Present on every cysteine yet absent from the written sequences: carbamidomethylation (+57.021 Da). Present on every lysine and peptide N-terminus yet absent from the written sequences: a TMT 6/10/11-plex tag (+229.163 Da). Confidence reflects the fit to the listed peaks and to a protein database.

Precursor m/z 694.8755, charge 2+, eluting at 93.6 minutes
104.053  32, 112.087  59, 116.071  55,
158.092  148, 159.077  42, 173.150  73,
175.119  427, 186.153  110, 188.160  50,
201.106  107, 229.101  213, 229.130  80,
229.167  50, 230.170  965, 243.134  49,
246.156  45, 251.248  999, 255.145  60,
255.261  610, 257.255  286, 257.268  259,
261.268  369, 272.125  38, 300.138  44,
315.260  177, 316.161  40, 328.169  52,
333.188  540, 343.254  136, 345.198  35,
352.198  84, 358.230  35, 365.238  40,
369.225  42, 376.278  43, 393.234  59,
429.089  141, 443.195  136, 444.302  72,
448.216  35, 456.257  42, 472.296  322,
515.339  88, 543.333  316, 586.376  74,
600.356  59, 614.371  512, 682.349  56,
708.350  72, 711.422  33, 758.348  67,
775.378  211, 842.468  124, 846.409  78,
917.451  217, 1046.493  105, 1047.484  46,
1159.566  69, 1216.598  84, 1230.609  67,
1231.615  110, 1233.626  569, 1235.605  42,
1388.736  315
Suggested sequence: LEAAPMVDSAR 99%
Molecular formula: C56[13C]4H102N15[15N]O19S
Share of listed intensity explained: 52%
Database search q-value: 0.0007
Protein match: Apolipoprotein A-II (A0A3Q2DAA4)
Specificity: one end was not made by the enzyme
Order taken from the database: none
Fragment matches: [(175.119, "y1"), (246.156, "y2"), (333.188, "y3"), (448.216, "y4"), (775.378, "y7"), (846.409, "y8"), (917.451, "y9"), (1046.493, "y10"), (343.254, "b1"), (472.296, "b2"), (543.333, "b3"), (614.371, "b4"), (711.422, "b5"), (842.468, "b6"), (158.092, "y1-NH3"), (229.130, "y2-NH3"), (316.161, "y3-NH3"), (758.348, "y7-NH3"), (315.260, "a1"), (444.302, "a2"), (515.339, "a3"), (586.376, "a4"), (1388.736, "precursor"), (272.125, "internal-EAA"), (300.138, "internal-APM"), (328.169, "internal-PMV"), (443.195, "internal-PMVD"), (104.053, "immonium M"), (112.087, "immonium R-NH3"), (230.170, "intact tag")]

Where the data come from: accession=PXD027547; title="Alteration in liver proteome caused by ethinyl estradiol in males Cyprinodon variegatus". Sample: Cyprinodon variegatus. Proteolysis was carried out with trypsin. Instrument for these spectra: LTQ Orbitrap Elite.